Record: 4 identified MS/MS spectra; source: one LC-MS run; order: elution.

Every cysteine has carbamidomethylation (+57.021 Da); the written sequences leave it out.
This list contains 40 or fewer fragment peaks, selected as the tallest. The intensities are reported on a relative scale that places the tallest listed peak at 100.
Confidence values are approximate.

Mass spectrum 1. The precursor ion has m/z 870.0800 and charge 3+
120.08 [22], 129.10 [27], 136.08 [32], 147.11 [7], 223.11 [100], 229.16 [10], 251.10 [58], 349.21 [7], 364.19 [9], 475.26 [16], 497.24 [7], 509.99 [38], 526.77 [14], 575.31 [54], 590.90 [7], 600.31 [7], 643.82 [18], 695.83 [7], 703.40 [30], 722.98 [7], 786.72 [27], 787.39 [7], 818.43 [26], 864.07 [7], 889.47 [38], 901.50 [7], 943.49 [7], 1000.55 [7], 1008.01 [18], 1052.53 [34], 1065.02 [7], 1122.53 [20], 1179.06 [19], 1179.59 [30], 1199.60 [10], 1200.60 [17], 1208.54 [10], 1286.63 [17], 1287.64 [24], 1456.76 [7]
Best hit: SYLDDEKNWGLSFYADKPETTK selected as M+1 90%
Bond coverage: 14 of 21
Taxon: Homo sapiens
Peaks accounted for: [(120.08, "immonium F"), (129.10, "y(1)-H2O"), (136.08, "immonium Y"), (147.11, "y(1)"), (223.11, "a(2)"), (251.10, "b(2)"), (349.21, "y(3)"), (364.19, "b(3)"), (526.77, "y(9)++"), (575.31, "y(5)"), (600.31, "y(10)++"), (643.82, "y(11)++"), (695.83, "b(12)-H2O++"), (703.40, "y(6)"), (818.43, "y(7)"), (864.07, "precursor-NH3+++"), (889.47, "y(8)"), (1052.53, "y(9)"), (1065.02, "y(18)++"), (1122.53, "y(19)++"), (1179.06, "y(20)++"), (1199.60, "y(10)"), (1200.60, "y(10) 13C"), (1208.54, "b(10)"), (1286.63, "y(11)"), (1287.64, "y(11) 13C"), (1456.76, "y(13)")]

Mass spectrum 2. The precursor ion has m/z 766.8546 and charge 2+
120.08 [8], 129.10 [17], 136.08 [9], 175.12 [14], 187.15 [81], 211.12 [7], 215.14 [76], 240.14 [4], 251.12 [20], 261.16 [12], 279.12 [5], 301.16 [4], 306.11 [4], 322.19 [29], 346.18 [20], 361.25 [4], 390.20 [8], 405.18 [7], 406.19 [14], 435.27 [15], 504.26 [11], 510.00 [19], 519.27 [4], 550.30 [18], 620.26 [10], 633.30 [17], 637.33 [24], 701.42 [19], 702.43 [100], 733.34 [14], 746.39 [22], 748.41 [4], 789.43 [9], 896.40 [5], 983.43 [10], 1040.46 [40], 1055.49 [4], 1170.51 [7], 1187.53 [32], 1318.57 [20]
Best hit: TLMFGSYLDDEKN 99%
Error: +5.3 ppm
Bond coverage: 9 of 12
Taxon: Homo sapiens
Peaks accounted for: [(120.08, "immonium F"), (136.08, "immonium Y"), (187.15, "a(2)"), (215.14, "b(2)"), (251.12, "internal MF-CO"), (261.16, "y(2)"), (279.12, "internal MF"), (346.18, "b(3)"), (390.20, "y(3)"), (620.26, "y(5)"), (733.34, "y(6)"), (896.40, "y(7)"), (983.43, "y(8)"), (1040.46, "y(9)"), (1170.51, "y(10)-NH3"), (1187.53, "y(10)"), (1318.57, "y(11)")]

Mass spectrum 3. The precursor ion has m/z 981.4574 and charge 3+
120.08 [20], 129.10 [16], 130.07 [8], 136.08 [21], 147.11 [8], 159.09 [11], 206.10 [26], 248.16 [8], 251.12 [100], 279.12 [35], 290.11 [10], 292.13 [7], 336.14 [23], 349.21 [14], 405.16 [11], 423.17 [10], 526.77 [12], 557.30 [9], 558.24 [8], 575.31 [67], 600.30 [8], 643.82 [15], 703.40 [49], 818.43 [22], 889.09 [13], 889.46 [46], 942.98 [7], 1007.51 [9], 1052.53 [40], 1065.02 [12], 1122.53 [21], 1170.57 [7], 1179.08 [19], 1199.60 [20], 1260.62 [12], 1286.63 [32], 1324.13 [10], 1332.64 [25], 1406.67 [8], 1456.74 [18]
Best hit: MFGSYLDDEKNWGLSFYADKPETTK 99%
Error: +0.8 ppm
Bond coverage: 19 of 24
Taxon: Homo sapiens
Peaks accounted for: [(120.08, "immonium F"), (129.10, "y(1)-H2O"), (136.08, "immonium Y"), (147.11, "y(1)"), (159.09, "immonium W"), (248.16, "y(2)"), (251.12, "a(2)"), (279.12, "b(2)"), (292.13, "internal FGS"), (336.14, "b(3)"), (349.21, "y(3)"), (405.16, "b(4)-H2O"), (423.17, "b(4)"), (526.77, "y(9)++"), (557.30, "y(5)-H2O"), (575.31, "y(5)"), (600.30, "y(10)++"), (643.82, "y(11)++"), (703.40, "y(6)"), (818.43, "y(7)"), (889.46, "y(8)"), (942.98, "y(16)++"), (1007.51, "y(17)++"), (1052.53, "y(9)"), (1065.02, "y(18)++"), (1122.53, "y(19)++"), (1170.57, "y(20)-NH3++"), (1179.08, "y(20)++"), (1199.60, "y(10)"), (1260.62, "y(21)++"), (1286.63, "y(11)"), (1324.13, "y(23)-NH3++"), (1332.64, "y(23)++"), (1456.74, "y(13)")]

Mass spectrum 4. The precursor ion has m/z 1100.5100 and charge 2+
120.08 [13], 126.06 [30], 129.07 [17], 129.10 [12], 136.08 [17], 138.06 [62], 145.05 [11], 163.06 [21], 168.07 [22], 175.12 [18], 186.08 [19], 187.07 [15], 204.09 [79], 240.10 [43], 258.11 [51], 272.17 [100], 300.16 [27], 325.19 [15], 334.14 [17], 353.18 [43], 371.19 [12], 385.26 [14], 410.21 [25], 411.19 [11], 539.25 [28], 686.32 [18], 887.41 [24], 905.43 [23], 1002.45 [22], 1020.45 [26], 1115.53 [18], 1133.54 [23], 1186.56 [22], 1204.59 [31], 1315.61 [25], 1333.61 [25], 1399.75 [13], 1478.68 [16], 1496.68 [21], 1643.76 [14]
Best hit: EQLGEFYEALDCLCIPRS 99%
Error: +3.5 ppm
Bond coverage: 9 of 17
Taxon: Homo sapiens
Peaks accounted for: [(120.08, "immonium F"), (136.08, "immonium Y"), (187.07, "internal GE"), (240.10, "b(2)-H2O"), (258.11, "b(2)"), (300.16, "internal LGE"), (334.14, "internal GEF"), (353.18, "b(3)-H2O"), (371.19, "b(3)"), (410.21, "b(4)-H2O"), (411.19, "b(4)-NH3"), (539.25, "b(5)-H2O"), (686.32, "b(6)-H2O"), (887.41, "y(7)-H2O"), (905.43, "y(7)"), (1002.45, "y(8)-H2O"), (1020.45, "y(8)"), (1115.53, "y(9)-H2O"), (1133.54, "y(9)"), (1186.56, "y(10)-H2O"), (1204.59, "y(10)"), (1315.61, "y(11)-H2O"), (1333.61, "y(11)"), (1478.68, "y(12)-H2O"), (1496.68, "y(12)"), (1643.76, "y(13)")]

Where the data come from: Source species: Homo sapiens. Note that fragmentation was by HCD.